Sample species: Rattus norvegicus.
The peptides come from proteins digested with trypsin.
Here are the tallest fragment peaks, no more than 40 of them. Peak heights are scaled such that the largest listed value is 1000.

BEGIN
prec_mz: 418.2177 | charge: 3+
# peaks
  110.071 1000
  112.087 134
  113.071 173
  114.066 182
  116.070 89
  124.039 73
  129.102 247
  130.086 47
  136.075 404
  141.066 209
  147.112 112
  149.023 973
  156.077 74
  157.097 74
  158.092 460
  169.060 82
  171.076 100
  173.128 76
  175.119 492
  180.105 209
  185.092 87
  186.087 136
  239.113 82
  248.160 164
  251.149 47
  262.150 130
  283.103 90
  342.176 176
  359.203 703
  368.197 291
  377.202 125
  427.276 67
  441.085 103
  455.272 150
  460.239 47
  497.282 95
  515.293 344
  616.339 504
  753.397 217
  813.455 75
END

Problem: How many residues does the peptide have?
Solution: The peptide is 12 residues long.

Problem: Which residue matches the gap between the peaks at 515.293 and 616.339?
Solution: The separation is 101.046, consistent with threonine (T) at residue mass 101.048.

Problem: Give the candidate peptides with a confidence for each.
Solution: NANSLHTGVPSR, 99%

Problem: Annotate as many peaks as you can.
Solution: 110.071 [immonium H], 112.087 [immonium R-NH3], 129.102 [int GV-CO], 157.097 [int GV], 158.092 [a2], 169.060 [b2-NH3], 175.119 [y1], 180.105 [y3++], 185.092 [int PS], 186.087 [b2], 239.113 [int HT], 251.149 [int LH], 262.150 [y2], 283.103 [b3-NH3], 342.176 [y3-NH3], 359.203 [y3], 368.197 [y7-H2O++], 377.202 [y7++], 497.282 [y5-H2O], 515.293 [y5], 616.339 [y6], 753.397 [y7]

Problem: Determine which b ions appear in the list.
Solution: b2.

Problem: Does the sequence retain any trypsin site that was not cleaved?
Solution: None were missed.

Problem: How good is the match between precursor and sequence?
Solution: Calculation gives m/z 418.2179, hence an error of -0.6 ppm.